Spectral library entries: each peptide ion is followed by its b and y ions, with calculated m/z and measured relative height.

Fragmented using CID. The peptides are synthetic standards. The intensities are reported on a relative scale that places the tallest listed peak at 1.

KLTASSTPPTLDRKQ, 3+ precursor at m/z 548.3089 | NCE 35
216.140[0.05] <y3^2+>
242.186[0.04] <b2>
330.195[0.02] <y5^2+>
343.234[0.01] <b3>
393.721[0.01] <b8^2+>
414.271[0.02] <b4>
429.246[0.05] <y7^2+>
431.272[0.05] <y3>
477.772[1.00] <y8^2+>
492.772[0.02] <b10^2+>
501.303[0.02] <b5>
528.296[0.08] <y9^2+>
571.812[0.02] <y10^2+>
588.335[0.02] <b6>
606.827[0.02] <b12^2+>
615.328[0.07] <y11^2+>
650.846[0.12] <y12^2+>
659.383[0.07] <y5>
684.878[0.02] <b13^2+>
689.383[0.27] <b7>
701.370[0.61] <y13^2+>
748.925[0.43] <b14^2+>
757.912[0.37] <y14^2+>
760.431[0.08] <y6>
857.484[0.18] <y7>
954.537[0.10] <y8>
1212.647[0.02] <b12>

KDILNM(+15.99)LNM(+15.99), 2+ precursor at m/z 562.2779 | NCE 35
166.053[0.14] <y1>
244.129[0.14] <b2>
280.096[0.55] <y2>
357.213[0.35] <b3>
393.180[0.29] <y3>
470.297[1.00] <b4>
479.755[0.16] <b8^2+>
540.216[0.86] <y4>
584.340[0.18] <b5>
654.259[0.92] <y5>
731.376[0.37] <b6>
767.343[0.35] <y6>
844.460[0.86] <b7>
880.427[0.08] <y7>
958.503[0.75] <b8>

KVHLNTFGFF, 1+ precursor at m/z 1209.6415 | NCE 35
365.230[0.07] <b3>
478.314[0.24] <b4>
517.245[0.02] <y4>
592.357[0.15] <b5>
618.292[0.04] <y5>
693.404[0.24] <b6>
732.335[0.04] <y6>
840.473[0.61] <b7>
845.419[0.09] <y7>
897.494[0.35] <b8>
982.478[0.59] <y8>
1044.562[1.00] <b9>
1081.547[0.09] <y9>

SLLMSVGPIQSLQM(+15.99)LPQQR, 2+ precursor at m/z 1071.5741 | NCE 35
314.207[0.02] <b3>
431.236[0.02] <y3>
528.289[1.00] <y4>
532.280[0.02] <b5>
631.348[0.04] <b6>
641.373[0.30] <y5>
688.370[0.03] <b7>
727.893[0.05] <y12^2+>
756.404[0.14] <y13^2+>
788.408[0.20] <y6>
805.938[0.14] <y14^2+>
849.454[0.21] <y15^2+>
898.507[0.05] <b9>
914.974[0.17] <y16^2+>
916.467[0.35] <y7>
971.516[0.11] <y17^2+>
1026.565[0.06] <b10>
1028.058[0.04] <y18^2+>
1029.551[0.13] <y8>
1113.597[0.02] <b11>
1116.583[0.28] <y9>
1226.681[0.05] <b12>
1244.642[0.22] <y10>
1354.740[0.04] <b13>
1357.726[0.01] <y11>
1454.778[0.38] <y12>
1501.775[0.08] <b14>
1511.800[0.76] <y13>
1610.868[0.07] <y14>
1614.859[0.24] <b15>
1697.900[0.05] <y15>
1839.971[0.02] <b17>
1968.029[0.02] <b18>

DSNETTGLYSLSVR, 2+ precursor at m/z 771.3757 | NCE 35
274.187[0.06] <y2>
317.109[0.01] <b3>
361.219[0.42] <y3>
446.152[0.15] <b4>
474.303[0.22] <y4>
547.199[0.14] <b5>
548.803[0.02] <y10^2+>
561.336[0.78] <y5>
613.325[0.10] <y11^2+>
648.247[0.13] <b6>
670.346[0.10] <y12^2+>
705.269[0.07] <b7>
713.862[0.02] <y13^2+>
724.399[1.00] <y6>
818.353[0.33] <b8>
837.483[0.18] <y7>
894.504[0.74] <y8>
981.416[0.27] <b9>
995.552[0.55] <y9>
1068.448[0.10] <b10>
1096.600[0.47] <y10>
1181.532[0.16] <b11>
1225.642[0.06] <y11>
1268.564[0.05] <b12>
1367.633[0.03] <b13>

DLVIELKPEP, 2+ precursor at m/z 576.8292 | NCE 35
229.118[0.28] <b2>
328.187[0.51] <b3>
342.166[0.28] <y3>
413.239[0.05] <y7^2+>
441.271[0.23] <b4>
454.776[0.01] <b8^2+>
462.774[0.18] <y8^2+>
470.261[0.46] <y4>
519.316[0.04] <y9^2+>
570.313[0.04] <b5>
583.345[0.12] <y5>
683.397[0.52] <b6>
712.388[0.55] <y6>
811.492[0.18] <b7>
825.472[1.00] <y7>
908.545[0.01] <b8>
924.540[0.18] <y8>
1037.624[0.39] <y9>

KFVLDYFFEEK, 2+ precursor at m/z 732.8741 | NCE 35
276.155[0.18] <y2>
375.239[0.08] <b3>
405.198[0.03] <y3>
488.323[0.15] <b4>
489.216[0.03] <y7^2+>
552.266[0.13] <y4>
603.350[0.31] <b5>
668.827[0.02] <y10^2+>
699.335[0.15] <y5>
766.413[0.08] <b6>
862.398[0.58] <y6>
913.482[0.11] <b7>
977.425[0.53] <y7>
1060.550[0.08] <b8>
1090.509[0.62] <y8>
1189.593[1.00] <b9>
1318.635[0.15] <b10>
1336.646[0.79] <y10>